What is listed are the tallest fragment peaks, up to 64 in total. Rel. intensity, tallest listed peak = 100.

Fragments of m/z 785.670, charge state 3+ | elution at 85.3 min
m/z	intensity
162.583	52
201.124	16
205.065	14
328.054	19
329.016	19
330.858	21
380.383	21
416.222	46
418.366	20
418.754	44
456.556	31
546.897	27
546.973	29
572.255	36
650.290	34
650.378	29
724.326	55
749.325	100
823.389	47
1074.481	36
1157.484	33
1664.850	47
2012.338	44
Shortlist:
1. TDHGAEIVYQS(+79.97)PDISMDGSPR, 0.85
Theoretical neutral mass: 2353.9886 Da; Share of listed intensity explained: 39%; Order taken from the database: T1-I7, Y9-S11, P12-I14, S15-D17, G18-R21
Annotation:
162.583	52	unknown
201.124	16	unknown
205.065	14	unknown
328.054	19	unknown
329.016	19	unknown
330.858	21	unknown
380.383	21	unknown
416.222	46	y_4
418.366	20	unknown
418.754	44	unknown
456.556	31	unknown
546.897	27	unknown
546.973	29	unknown
572.255	36	y_11-H3PO4^2+
650.290	34	unknown
650.378	29	unknown
724.326	55	b_7
749.325	100	y_7
823.389	47	b_8
1074.481	36	y_10
1157.484	33	unknown
1664.850	47	unknown
2012.338	44	unknown

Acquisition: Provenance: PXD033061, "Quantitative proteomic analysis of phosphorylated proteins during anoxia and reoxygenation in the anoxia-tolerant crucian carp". The analysed material came from Carassius carassius. Digestion was done with trypsin. Which instrument? Q Exactive.